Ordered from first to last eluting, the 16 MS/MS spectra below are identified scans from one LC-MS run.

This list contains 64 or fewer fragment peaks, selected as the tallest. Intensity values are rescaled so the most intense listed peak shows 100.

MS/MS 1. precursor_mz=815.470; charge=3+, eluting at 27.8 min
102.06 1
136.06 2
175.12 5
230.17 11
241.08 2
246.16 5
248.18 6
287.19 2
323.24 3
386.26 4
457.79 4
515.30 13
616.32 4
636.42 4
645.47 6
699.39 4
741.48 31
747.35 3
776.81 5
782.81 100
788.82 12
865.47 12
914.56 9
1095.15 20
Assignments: y1 +R = 175.12, y3 +IK(tmt) = 645.47, y3^2 = 323.24, y6 +PGD = 914.56, y6^2 = 457.79, y7^2 +K(tmt) = 636.42, y9^2 +PI = 741.48, b1 +(tmt)-G = 287.19, b2 +V = 386.26, b3 +E = 515.30, b5 +PS = 699.39, b7-H3PO4 = 865.47, p-H3PO4^3 = 782.81, imm E = 102.06, whole tag = 230.17
Leading candidate: (tmt)-GVEPSPS(ph)PIK(tmt)PGDIK(tmt)R
Confidence: near certain

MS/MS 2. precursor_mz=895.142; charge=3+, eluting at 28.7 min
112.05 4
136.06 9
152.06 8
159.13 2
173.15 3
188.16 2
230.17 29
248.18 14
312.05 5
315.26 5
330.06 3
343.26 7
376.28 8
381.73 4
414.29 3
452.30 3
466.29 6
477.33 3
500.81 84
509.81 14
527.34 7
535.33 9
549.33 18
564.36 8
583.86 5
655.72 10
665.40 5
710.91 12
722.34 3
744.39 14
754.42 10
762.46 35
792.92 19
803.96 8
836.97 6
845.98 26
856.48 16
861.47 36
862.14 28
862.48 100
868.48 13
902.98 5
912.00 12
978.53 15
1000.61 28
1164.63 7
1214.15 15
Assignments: y1 +K[+229.1629] = 376.28, y2 +T = 477.33, y3 +S = 564.36, y4 +T = 665.40, y5 +P = 762.46, y5^2 = 381.73, y7 +DT = 978.53, y9 +SV = 1164.63, y12^2 +PPE = 744.39, y13^2 +P = 792.92, b1 +[+229.1629]-I = 343.26, b2 +A = 414.29, a1 = 315.26, p-H3PO4^3 = 862.48, whole tag = 230.17
Leading candidate: [+229.1629]-IAC[+58.0055]K[+229.1629]S[+79.9663]PPPESVDTPTSTK[+229.1629]
Confidence: very likely

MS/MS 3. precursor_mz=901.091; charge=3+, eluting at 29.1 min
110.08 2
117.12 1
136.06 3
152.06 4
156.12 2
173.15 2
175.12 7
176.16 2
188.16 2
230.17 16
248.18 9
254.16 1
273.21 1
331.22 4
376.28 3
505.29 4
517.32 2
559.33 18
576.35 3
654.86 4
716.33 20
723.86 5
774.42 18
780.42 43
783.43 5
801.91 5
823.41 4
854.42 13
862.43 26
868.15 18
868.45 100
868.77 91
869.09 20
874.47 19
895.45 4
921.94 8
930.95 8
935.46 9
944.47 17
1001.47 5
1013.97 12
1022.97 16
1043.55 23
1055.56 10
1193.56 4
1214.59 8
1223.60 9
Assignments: y1 +R = 175.12, y5 = 716.33, y10 = 1193.56, y12^2 +PR = 723.86, y13^2 +R = 801.91, y15^2 +EE = 930.95, b1 +(tmt)-T = 331.22, b3 +LD = 559.33, y15-H2O^2 = 921.94, y17-H3PO4^2 = 1022.97, b7-H3PO4 = 1001.47, b15-H3PO4^2 = 944.47, whole tag = 230.17
Leading candidate: (tmt)-TLDS(ph)DEERPRPAPPDWSHMR
Confidence: very likely

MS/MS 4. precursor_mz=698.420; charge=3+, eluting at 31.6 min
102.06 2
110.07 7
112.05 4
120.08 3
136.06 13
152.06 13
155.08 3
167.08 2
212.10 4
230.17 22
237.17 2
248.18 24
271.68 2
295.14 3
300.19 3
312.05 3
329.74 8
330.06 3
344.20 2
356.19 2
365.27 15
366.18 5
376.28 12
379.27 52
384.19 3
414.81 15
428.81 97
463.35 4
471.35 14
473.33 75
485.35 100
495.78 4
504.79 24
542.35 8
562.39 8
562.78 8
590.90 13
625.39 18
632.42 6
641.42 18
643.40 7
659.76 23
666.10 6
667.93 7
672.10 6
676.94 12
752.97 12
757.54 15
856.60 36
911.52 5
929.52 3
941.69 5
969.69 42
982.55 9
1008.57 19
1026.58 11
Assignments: y1 +K(tmt) = 376.28, y2 +P = 473.33, y2^2 = 237.17, y9^2 = 562.78, b2^2 +(tmt)-K(tmt)A = 329.74, b3 +V = 757.54, b3^2 = 379.27, b4 +V = 856.60, b4^2 = 428.81, b5 +L = 969.69, b5^2 = 485.35, b7^2 +PG = 562.39, b8^2 +G = 590.90, b9^2 +T = 641.42, b10^2 +A = 676.94, y3-H3PO4 = 542.35, y3-H3PO4^2 = 271.68, y4-H3PO4 = 643.40, y9-H3PO4 = 1026.58, b9-H2O^2 = 632.42, b10-H2O^2 = 667.93, a5 = 941.69, int(PG) = 155.08, int(PGG) = 212.10, int(PGGTA) = 384.19, whole tag = 230.17
Leading candidate: (tmt)-K(tmt)AVVLPGGTATS(ph)PK(tmt)
Confidence: near certain

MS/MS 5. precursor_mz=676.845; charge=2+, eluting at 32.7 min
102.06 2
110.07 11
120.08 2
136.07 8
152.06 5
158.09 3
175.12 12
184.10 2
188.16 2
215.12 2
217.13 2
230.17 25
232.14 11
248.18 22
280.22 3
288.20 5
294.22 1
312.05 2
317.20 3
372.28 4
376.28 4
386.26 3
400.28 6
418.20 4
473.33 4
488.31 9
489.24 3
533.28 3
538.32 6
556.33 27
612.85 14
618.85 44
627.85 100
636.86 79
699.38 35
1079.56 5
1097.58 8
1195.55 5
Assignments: y1 +R = 175.12, y2 +G = 232.14, y4 +GE = 418.20, y5 +A = 489.24, y7 +PL = 699.38, b2 +(tmt)-GL = 400.28, y1-NH3 = 158.09, y2-NH3 = 215.12, b4-H3PO4 = 556.33, a2 = 372.28, p-H3PO4^2 = 627.85, imm E = 102.06, whole tag = 230.17
Leading candidate: (tmt)-GLSS(ph)PLAGEGR
Confidence: very likely
Alternatives: (tmt)-GLS(ph)SPLAGEGR [long shot]
Localization is not certain.

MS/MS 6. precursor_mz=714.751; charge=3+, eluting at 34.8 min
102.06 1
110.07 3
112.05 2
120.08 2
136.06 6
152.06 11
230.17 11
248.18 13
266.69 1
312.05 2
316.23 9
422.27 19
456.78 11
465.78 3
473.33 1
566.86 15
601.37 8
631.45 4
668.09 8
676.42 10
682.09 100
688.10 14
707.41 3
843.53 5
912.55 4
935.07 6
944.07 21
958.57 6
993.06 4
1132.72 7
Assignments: y2^2 +K(tmt)R = 266.69, y3 +V = 631.45, y3^2 = 316.23, y5 +PD = 843.53, y5^2 = 422.27, b6 = 1132.72, b6^2 = 566.86, y6-H3PO4 = 912.55, y6-H3PO4^2 = 456.78, b7-H3PO4^2 = 601.37, b9-H3PO4^2 = 707.41, p-H3PO4^3 = 682.09, imm F = 120.08, whole tag = 230.17
Leading candidate: (tmt)-FALK(tmt)VDS(ph)PDVK(tmt)R
Confidence: very likely

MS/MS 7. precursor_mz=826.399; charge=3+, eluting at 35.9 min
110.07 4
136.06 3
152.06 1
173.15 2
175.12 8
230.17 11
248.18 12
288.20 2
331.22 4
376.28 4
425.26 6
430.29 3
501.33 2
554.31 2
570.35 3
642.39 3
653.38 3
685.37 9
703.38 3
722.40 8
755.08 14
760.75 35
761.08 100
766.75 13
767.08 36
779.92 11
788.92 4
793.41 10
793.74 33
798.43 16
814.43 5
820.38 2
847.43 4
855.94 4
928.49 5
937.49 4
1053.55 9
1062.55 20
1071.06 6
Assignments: y1 +R = 175.12, y2 +L = 288.20, y3 +H = 425.26, y4 +E = 554.31, y5 +V = 653.38, b1 +[+229.1629]-T = 331.22, b2 +V = 430.29, b3 +A = 501.33, y6-H3PO4 = 722.40, b4-H3PO4 = 570.35, b5-H3PO4 = 685.37, b8-H3PO4^2 = 642.39, p-H3PO4^3 = 793.74, imm H = 110.07, whole tag = 230.17
Leading candidate: [+229.1629]-TVAS[+79.9663]DLQK[+229.1629]C[+58.0055]DS[+79.9663]VEHLR
Confidence: very likely

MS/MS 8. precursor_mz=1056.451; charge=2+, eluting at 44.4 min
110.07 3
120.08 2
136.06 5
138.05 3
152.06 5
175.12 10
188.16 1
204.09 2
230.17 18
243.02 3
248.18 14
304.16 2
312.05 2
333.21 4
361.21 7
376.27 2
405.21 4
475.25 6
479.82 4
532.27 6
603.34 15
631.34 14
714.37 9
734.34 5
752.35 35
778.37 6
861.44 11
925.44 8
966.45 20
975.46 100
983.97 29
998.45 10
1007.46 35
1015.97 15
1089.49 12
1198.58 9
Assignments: y1 +R = 175.12, y2 +E = 304.16, y3 +T = 405.21, y6 +PSY = 752.35, b1 +(tmt)-M = 361.21, b2 +N = 475.25, b3 +G = 532.27, b4 +V = 631.34, b5 +M(ox) = 778.37, b6 +F = 925.44, y6-H2O = 734.34, y10-H3PO4 = 1089.49, b5-CH4SO = 714.37, b6-CH4SO = 861.44, a1 = 333.21, a4 = 603.34, p-H3PO4^2 = 1007.46, imm F = 120.08, whole tag = 230.17
Leading candidate: (tmt)-MNGVM(ox)FPGNS(ph)PSYTER
Confidence: near certain

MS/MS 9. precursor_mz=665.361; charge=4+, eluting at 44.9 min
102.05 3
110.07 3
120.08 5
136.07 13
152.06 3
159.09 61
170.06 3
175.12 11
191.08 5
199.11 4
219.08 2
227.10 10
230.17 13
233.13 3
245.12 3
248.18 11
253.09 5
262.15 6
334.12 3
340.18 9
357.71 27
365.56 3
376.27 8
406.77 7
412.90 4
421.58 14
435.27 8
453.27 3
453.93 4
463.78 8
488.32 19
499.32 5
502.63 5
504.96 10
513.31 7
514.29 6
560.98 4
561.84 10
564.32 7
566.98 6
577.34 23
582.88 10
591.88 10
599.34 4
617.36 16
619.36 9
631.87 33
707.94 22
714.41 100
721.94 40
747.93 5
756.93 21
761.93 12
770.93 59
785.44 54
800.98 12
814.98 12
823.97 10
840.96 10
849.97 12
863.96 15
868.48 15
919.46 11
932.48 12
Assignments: y1 +R = 175.12, y2 +S = 262.15, y4 +LI = 488.32, y5 +E = 617.36, y6 +P = 714.41, y6^2 = 357.71, y7 +A = 785.44, y8 +M(ox) = 932.48, b5^2 = 561.84, b9^2 = 770.93, b9^3 = 514.29, b10^2 +W = 863.96, y2-NH3 = 245.12, y5-H2O = 599.34, y8-CH4SO = 868.48, b3-H3PO4^2 = 406.77, b7-H3PO4^2 = 591.88, b7-H2O^2 = 631.87, b9-H3PO4^2 = 721.94, b9-H2O^2 = 761.93, b10-H3PO4^2 = 814.98, int(M(ox)A-CO) = 191.08, int(TP) = 199.11, int(M(ox)A) = 219.08, int(PE) = 227.10, int(WM(ox)) = 334.12, int(PEL) = 340.18, int(PELI) = 453.27, imm E = 102.05, imm W = 159.09, whole tag = 230.17
Leading candidate: (tmt)-RK(tmt)S(ph)LVGTPYWM(ox)APELISR
Confidence: very likely

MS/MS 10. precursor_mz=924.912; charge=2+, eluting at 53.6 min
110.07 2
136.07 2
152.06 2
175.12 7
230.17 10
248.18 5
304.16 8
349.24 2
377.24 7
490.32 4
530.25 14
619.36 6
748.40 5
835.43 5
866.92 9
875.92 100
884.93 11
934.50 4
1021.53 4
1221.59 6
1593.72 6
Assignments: y1 +R = 175.12, y2 +E = 304.16, y4 +PE = 530.25, b1 +(tmt)-F = 377.24, b2 +L = 490.32, b3 +E = 619.36, b4 +E = 748.40, b5 +S = 835.43, b6 +V = 934.50, b7 +S = 1021.53, b9-H3PO4 = 1221.59, a1 = 349.24, p-H3PO4^2 = 875.92, whole tag = 230.17
Leading candidate: (tmt)-FLEESVSMS(ph)PEER
Confidence: near certain

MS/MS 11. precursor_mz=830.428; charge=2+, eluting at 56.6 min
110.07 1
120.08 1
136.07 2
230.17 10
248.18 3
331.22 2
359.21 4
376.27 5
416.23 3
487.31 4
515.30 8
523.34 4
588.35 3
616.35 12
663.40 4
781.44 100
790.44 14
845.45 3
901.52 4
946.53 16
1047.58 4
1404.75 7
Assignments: y1 +K(tmt) = 376.27, y2 +F = 523.34, b1 +(tmt)-E = 359.21, b2 +G = 416.23, b3 +V = 515.30, b4 +T = 616.35, y4-H3PO4 = 663.40, y6-H3PO4 = 946.53, y7-H3PO4 = 1047.58, a1 = 331.22, a3 = 487.31, a4 = 588.35, p-H3PO4^2 = 781.44, imm F = 120.08, whole tag = 230.17
Leading candidate: (tmt)-EGVTPWAS(ph)FK(tmt)
Confidence: near certain

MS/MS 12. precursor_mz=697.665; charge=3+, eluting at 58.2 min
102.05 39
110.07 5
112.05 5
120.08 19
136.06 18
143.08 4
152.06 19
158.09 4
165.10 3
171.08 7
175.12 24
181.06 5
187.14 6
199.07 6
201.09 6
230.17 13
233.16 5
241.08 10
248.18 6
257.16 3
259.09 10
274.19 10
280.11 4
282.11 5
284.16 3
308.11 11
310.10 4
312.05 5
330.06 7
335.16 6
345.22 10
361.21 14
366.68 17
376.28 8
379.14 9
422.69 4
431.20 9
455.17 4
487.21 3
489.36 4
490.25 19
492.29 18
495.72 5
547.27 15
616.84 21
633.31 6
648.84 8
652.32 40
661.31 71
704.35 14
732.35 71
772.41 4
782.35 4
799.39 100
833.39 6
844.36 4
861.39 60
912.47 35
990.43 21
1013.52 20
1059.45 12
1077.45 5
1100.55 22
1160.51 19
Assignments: y1 +R = 175.12, y2 +V = 274.19, y3 +A = 345.22, y4 +F = 492.29, b1 +[+229.1629]-M = 361.21, b2 +E = 490.25, b3 +G = 547.27, b4 +N = 661.31, b5 +A = 732.35, b6 +E = 861.39, b7 +E = 990.43, y1-NH3 = 158.09, y2-NH3 = 257.16, b6-NH3 = 844.36, b8-H2O = 1059.45, b9-H2O = 1160.51, a5 = 704.35, int(AE) = 201.09, int(EE-H2O) = 241.08, int(EE) = 259.09, imm E = 102.05, imm F = 120.08, whole tag = 230.17
Leading candidate: [+229.1629]-MEGNAEESTLFC[+58.0055]FAVR
Confidence: very likely

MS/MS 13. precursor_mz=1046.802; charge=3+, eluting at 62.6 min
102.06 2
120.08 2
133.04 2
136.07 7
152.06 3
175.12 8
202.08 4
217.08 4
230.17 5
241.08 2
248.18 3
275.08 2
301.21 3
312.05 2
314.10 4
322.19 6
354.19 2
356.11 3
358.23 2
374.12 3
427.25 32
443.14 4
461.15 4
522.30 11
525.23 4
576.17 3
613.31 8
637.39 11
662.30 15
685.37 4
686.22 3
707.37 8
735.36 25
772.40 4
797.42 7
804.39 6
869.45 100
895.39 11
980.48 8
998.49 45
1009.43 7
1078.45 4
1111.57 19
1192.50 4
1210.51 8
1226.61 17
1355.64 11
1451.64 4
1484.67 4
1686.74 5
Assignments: y1 +R = 175.12, y2 +F = 322.19, y4 +SL = 522.30, y5 +Y = 685.37, y6 +S = 772.40, y7 +P = 869.45, y8 +E = 998.49, y9 +I = 1111.57, y10 +D = 1226.61, y11 +E = 1355.64, y12 +E = 1484.67, y14 +DS = 1686.74, b1 +[+229.1629]-A = 301.21, b2 +G = 358.23, b3 +S[+79.9663] = 525.23, b5 +PL = 735.36, y8-H2O = 980.48, b3-H3PO4 = 427.25, b5-H3PO4 = 637.39, a5 = 707.37, int(NS) = 202.08, int(SE) = 217.08, int(EED-H2O) = 356.11, int(EED) = 374.12, int(DSEE) = 461.15, imm E = 102.06, imm F = 120.08, whole tag = 230.17
Leading candidate: [+229.1629]-AGS[+79.9663]PLC[+58.0055]NSNLQDSEEDIEPSYSLFR
Confidence: very likely

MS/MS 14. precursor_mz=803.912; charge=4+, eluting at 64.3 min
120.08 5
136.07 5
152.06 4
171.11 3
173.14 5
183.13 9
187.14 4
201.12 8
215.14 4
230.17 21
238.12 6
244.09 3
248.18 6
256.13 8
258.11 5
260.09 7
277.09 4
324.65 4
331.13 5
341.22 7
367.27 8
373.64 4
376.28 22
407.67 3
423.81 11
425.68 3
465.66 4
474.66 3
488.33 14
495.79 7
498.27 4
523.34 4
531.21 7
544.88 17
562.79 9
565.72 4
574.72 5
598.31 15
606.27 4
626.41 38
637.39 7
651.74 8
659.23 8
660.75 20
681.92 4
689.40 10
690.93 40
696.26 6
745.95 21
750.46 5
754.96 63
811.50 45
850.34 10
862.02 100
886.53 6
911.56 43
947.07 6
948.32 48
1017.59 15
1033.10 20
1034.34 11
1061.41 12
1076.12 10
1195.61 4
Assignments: y1 +K(tmt) = 376.28, y2^2 +K(tmt) = 367.27, y3^2 +L = 423.81, y4^2 +E = 488.33, y5^2 +L = 544.88, y6^2 +Y = 626.41, y7^2 +E = 690.93, y8^2 +Q = 754.96, y9^2 +L = 811.50, y10^2 +T = 862.02, y11^2 +V = 911.56, y14^2 +DGA = 1033.10, b3 +(tmt)-S(ph)M(ox)D = 659.23, b6 +SSD = 948.32, b7 +L = 1061.41, y7-H2O^2 = 681.92, y8-H2O^2 = 745.95, b6-H3PO4 = 850.34, int(AV) = 171.11, int(TL-CO) = 187.14, int(LS) = 201.12, int(TL) = 215.14, int(DGA) = 244.09, int(QE) = 258.11, int(SDG) = 260.09, int(SDGA) = 331.13, whole tag = 230.17
Leading candidate: (tmt)-S(ph)M(ox)DSSDLSDGAVTLQEYLELK(tmt)K(tmt)
Confidence: very likely
Alternatives: (tmt)-SM(ox)DS(ph)SDLSDGAVTLQEYLELK(tmt)K(tmt) [long shot]
Localization is not certain.

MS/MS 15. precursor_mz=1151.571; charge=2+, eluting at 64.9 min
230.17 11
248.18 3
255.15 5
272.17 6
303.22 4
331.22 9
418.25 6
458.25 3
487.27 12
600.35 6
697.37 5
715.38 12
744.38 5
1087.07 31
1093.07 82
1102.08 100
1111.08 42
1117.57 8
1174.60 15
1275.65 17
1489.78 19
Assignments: y2 +PR = 272.17, y3 +W = 458.25, y6 +TGQ = 744.38, y9 +PYL = 1117.57, y10 +G = 1174.60, y11 +T = 1275.65, y13 +TI = 1489.78, b1 +(tmt)-T = 331.22, b2 +S = 418.25, y2-NH3 = 255.15, b3-H3PO4 = 487.27, b4-H3PO4 = 600.35, b5-H3PO4 = 715.38, a1 = 303.22, whole tag = 230.17
Leading candidate: (tmt)-TSS(ph)LDTITGPYLTGQWPR
Confidence: very likely

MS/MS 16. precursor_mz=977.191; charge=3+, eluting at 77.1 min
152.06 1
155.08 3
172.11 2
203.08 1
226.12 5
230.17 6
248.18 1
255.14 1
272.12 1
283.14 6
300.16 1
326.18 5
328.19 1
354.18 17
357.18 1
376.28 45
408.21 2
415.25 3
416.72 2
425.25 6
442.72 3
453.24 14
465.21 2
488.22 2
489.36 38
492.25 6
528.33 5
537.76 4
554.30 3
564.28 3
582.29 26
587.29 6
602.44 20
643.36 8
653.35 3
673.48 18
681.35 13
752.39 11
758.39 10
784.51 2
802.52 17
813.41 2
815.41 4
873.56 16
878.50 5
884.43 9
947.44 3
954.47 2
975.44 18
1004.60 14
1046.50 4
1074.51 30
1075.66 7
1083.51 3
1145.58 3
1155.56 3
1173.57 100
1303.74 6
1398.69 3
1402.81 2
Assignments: y1 +K[+229.1629] = 376.28, y2 +I = 489.36, y3 +L = 602.44, y4 +A = 673.48, y5 +E = 802.52, y6 +A = 873.56, y7 +M = 1004.60, y10 +EVA = 1303.74, y11 +V = 1402.81, y16^2 = 878.50, b2 +[+229.1629]-NA = 415.25, b3 +I = 528.33, b4 +D = 643.36, b5 +D = 758.39, b6 +G = 815.41, y5-H2O = 784.51, int(PGA) = 226.12, int(AEA) = 272.12, int(PGAG) = 283.14, int(AID) = 300.16, int(VEV) = 328.19, int(PGAGA) = 354.18, int(GAVE) = 357.18, int(PGAGAV) = 453.24, whole tag = 230.17
Leading candidate: [+229.1629]-NAIDDGC[+58.0055]VVPGAGAVEVAMAEALIK[+229.1629]
Confidence: very likely

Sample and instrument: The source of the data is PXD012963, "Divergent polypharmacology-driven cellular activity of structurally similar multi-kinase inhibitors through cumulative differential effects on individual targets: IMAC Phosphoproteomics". The sample analysed here came from Homo sapiens. H1155 cells treated 3 h with 1 µM drug or DMSO; TMT 6-plex labelling, basic pH reversed-phase fractionation into 12 fractions, IMAC phosphopeptide enrichment; nano C18 LC, 120 min gradient, Q Exactive Plus data-dependent MS/MS. Conditions of this sample: strain: NCI-H1155; material: cells; health: lung cancer cell line; dose: 1 µM; time: 3 h; extract: IMAC phosphopeptide enrichment; tmt channels: DMSO vehicle, foretinib, cabozantinib (duplicates each). Enzyme: trypsin.